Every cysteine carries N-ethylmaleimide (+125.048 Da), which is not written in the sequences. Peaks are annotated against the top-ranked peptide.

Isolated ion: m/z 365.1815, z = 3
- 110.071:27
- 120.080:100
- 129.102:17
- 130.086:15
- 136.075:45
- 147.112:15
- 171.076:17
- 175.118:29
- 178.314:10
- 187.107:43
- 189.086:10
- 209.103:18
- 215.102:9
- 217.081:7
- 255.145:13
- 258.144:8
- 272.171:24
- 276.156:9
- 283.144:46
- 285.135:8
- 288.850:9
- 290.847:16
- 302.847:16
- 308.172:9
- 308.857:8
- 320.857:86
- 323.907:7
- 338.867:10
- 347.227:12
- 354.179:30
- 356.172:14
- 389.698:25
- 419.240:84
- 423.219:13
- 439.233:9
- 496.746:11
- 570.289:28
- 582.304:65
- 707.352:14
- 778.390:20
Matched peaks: 147.112 is y1; 276.156 is y2; 570.289 is y4; 707.352 is y5; 354.179 is y5^2; 778.390 is y6; 389.698 is y6^2; 439.233 is y7^2; 496.746 is y8^2; 217.081 is b2; 129.102 is y1-18; 130.086 is y1-17; 258.144 is y2-18; 189.086 is a2; 308.172 is VAH internal; 356.172 is AHF internal; 110.071 is immonium H; 120.080 is immonium F
Possible peptides:
1) TDVAHFFEK	almost certain, 99%
Mods: none
Calculated monoisotopic mass: 1092.5240 Da
Explained intensity: 39%
Backbone bonds with an ion: 7 of 8
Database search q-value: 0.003

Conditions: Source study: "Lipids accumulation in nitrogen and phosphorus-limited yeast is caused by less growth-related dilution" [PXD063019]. The study's record names Yarrowia lipolytica and Rhodotorula toruloides. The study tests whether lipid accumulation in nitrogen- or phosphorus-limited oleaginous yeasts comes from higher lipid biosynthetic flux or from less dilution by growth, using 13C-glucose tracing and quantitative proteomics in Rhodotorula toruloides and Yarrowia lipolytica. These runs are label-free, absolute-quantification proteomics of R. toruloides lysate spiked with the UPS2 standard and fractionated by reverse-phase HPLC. For digestion, trypsin was used. The method of fragmentation was HCD.